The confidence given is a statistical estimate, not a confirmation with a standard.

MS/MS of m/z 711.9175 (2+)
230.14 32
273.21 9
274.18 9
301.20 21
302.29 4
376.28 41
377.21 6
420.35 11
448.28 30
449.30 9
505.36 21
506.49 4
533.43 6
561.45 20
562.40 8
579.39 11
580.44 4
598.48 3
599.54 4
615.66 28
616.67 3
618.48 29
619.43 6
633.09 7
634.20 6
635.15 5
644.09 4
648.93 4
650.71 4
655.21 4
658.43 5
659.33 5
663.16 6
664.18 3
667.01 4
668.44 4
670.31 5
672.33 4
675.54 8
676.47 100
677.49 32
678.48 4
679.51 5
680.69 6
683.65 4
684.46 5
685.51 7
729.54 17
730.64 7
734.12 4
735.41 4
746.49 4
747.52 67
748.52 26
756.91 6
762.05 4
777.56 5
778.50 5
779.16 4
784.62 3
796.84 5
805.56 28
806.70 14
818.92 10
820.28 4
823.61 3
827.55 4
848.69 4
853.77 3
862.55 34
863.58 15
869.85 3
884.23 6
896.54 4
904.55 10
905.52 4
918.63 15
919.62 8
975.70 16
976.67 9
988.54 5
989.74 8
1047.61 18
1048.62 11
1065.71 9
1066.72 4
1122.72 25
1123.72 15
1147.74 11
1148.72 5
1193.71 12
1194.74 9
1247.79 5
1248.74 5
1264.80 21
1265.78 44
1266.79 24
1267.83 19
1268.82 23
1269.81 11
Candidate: [TMT6plex]-AFLDELEK[TMT6plex]
How sure: high
Not ruled out: none
Mods: a TMT 6/10/11-plex tag on the N-terminus and a TMT 6/10/11-plex tag on K8
Chemical formula: C60[13C]8H109N11[15N]2O19
Calculated monoisotopic mass: 1421.8172 Da
Bond coverage: 7 of 7
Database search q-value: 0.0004
Explained peaks:
  273.21 a1
  301.20 b1
  376.28 y1
  377.21 y1 iso1
  420.35 a2
  448.28 b2
  449.30 b2 iso1
  505.36 y2
  506.49 y2 iso1
  533.43 a3
  561.45 b3
  562.40 b3 iso1
  618.48 y3
  619.43 y3 iso1
  658.43 b4-H2O
  676.47 b4
  677.49 b4 iso1
  729.54 y4-H2O
  730.64 y4-H2O iso1
  747.52 y4
  748.52 y4 iso1
  805.56 b5
  806.70 b5 iso1
  862.55 y5
  863.58 y5 iso1
  918.63 b6
  919.62 b6 iso1
  975.70 y6
  976.67 y6 iso1
  1047.61 b7
  1048.62 b7 iso1
  1122.72 y7
  1123.72 y7 iso1

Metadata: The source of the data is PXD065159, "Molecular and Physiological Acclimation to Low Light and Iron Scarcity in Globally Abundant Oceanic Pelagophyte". Taxonomy: Pelagomonas calceolata. Sample details: strain: CCMP1756; material: cells; medium: Aquil synthetic seawater; mixed conditions: iron replete, deplete and resupply at high and low light, day and night, plus pooled reference; fraction: 9. The protease here was trypsin. Fragment spectra were generated by CID and measured on LTQ Orbitrap Velos. Fragment masses are of low resolution, good to about 0.5 m/z.